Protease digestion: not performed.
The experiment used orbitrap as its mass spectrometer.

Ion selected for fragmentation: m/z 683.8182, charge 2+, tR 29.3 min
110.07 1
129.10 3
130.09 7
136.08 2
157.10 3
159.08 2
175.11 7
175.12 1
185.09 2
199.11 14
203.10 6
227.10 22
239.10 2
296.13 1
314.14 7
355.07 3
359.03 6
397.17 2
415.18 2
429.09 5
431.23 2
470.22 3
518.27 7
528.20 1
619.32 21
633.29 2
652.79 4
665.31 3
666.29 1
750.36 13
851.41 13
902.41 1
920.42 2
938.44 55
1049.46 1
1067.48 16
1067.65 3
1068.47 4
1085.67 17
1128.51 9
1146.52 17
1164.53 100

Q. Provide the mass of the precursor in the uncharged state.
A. 1365.622 Da = 2 × (m/z − 1.00728).

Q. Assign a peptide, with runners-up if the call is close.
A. TTPESTMTSGQAR [very strong, 99%]

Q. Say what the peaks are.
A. y1 (175.12); y4 (431.23); y5 (518.27); y6 (619.32); y7 (750.36); y8 (851.41); y9 (938.44); y10 (1067.48); y11 (1164.53); y12^2 (633.29); b2 (203.10); y9-H2O (920.42); y10-H2O (1049.46); y11-H2O (1146.52); b2-H2O (185.09); a2 (175.11); int(TP) (199.11); int(PE) (227.10); int(PES-H2O) (296.13); int(PES) (314.14); int(TPES) (415.18)

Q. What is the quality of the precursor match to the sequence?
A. The computed m/z is 683.8170; the error is therefore +1.8 ppm.

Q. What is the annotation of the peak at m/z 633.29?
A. That peak, m/z 633.29, is y12^2: the last 12 residues (TPESTMTSGQAR), charge 2+.

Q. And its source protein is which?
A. Transmembrane protein 248 (TMEM248, Q9NWD8), residues 83 to 95.